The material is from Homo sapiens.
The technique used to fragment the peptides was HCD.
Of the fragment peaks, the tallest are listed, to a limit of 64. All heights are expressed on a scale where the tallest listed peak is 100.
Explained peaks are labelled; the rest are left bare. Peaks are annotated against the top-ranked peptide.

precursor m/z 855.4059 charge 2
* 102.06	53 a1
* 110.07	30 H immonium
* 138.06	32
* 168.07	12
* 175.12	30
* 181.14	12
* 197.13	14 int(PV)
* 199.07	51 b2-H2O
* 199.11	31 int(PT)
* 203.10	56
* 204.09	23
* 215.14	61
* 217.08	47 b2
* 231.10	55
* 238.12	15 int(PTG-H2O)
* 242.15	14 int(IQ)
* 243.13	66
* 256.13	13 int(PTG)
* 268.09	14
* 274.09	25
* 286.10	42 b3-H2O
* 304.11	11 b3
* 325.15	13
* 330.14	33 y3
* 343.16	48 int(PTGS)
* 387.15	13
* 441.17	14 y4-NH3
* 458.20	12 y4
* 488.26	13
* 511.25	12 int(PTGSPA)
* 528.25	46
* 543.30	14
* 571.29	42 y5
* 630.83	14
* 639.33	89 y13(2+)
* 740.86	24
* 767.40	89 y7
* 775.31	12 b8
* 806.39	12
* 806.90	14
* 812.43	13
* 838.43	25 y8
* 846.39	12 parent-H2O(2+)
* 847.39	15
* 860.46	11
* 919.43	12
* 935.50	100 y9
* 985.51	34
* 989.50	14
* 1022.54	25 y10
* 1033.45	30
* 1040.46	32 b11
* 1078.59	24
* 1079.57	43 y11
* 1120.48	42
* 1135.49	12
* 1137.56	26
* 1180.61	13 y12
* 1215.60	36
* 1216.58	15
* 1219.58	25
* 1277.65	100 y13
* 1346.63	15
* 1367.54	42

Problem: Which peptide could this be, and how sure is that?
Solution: ESSEPTGSPAPVIQHSS
Posterior probability: 0.99
Also possible: none in contention

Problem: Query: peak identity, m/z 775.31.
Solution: You are looking at b8 at m/z 775.31, which corresponds to the first 8 residues (ESSEPTGS), charge 1+.

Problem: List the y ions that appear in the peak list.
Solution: y3, y4, y5, y7, y8, y9, y10, y11, y12 and y13.

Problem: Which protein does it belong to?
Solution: Cyclic AMP-dependent transcription factor ATF-7 (ATF7, P17544), residues 416 to 432.

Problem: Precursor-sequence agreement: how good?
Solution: The calculated m/z equals 855.4025; accordingly, the error equals +4.0 ppm.